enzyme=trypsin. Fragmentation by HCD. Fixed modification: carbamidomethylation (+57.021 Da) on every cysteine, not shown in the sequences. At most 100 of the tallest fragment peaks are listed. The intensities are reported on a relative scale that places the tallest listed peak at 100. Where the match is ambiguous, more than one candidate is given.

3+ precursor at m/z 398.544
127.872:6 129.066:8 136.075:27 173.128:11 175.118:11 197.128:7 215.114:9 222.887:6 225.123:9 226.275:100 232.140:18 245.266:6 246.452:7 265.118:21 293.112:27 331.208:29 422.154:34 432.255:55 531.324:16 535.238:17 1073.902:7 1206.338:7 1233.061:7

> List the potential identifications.
YEELQVTVGR, 0.99

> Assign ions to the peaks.
- imm(Y), 136.075
- y1, 175.118
- y2-NH3, 215.114
- y2, 232.140
- a2, 265.118
- b2, 293.112
- y3, 331.208
- b3, 422.154
- y4, 432.255
- y5, 531.324
- b4, 535.238

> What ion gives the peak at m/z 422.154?
At m/z 422.154 the ion is b3, which denotes the first 3 residues (YEE), charge 1+.

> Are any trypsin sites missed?
None.